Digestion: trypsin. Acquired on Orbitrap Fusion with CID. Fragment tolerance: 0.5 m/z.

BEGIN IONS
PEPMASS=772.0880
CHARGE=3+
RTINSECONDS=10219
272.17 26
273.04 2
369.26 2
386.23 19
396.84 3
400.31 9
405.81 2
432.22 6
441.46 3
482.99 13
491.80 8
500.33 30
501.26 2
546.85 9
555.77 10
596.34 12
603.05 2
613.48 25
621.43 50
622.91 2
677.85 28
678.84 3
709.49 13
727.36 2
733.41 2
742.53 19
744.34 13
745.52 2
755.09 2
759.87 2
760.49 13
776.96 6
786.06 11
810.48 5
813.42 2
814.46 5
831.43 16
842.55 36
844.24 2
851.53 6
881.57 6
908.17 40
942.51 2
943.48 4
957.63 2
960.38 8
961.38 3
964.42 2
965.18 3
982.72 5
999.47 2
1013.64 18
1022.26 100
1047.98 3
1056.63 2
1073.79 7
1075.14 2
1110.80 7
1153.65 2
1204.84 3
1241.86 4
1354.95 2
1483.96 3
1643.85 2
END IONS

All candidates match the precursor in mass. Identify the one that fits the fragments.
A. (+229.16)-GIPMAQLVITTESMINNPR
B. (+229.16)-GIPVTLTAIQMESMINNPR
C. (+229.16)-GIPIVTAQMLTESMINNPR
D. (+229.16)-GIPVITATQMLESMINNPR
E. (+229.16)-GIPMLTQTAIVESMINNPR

Option D. Matches among the b and y ions: 12 for A, 14 for B, 14 for C, 21 for D and 13 for E.

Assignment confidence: confident
Fragment matches: y2 (272.17); y3 (386.23); b2 (400.31); b8^2+ (491.80); y4 (500.33); y4 iso1 (501.26); b9-H2O^2+ (546.85); b9^2+ (555.77); b4 or y5-NH3 (596.34); y5 (613.48); b10^2+ (621.43); b11^2+ (677.85); b5 (709.49); b12^2+ (742.53); y6 (744.34); y6 iso1 (745.52); b13-H2O^2+ (776.96); b13^2+ (786.06); b6 (810.48); y7-NH3 (814.46); y7 (831.43); b14-H2O^2+ (842.55); b7 (881.57); b15^2+ (908.17); y8-NH3 (943.48); y8 (960.38); y8 iso1 (961.38); b16^2+ (965.18); b8 (982.72); b17^2+ (1022.26); y9-NH3 (1056.63); y9 (1073.79); b9 (1110.80); b10 (1241.86); b11 (1354.95); b12 (1483.96)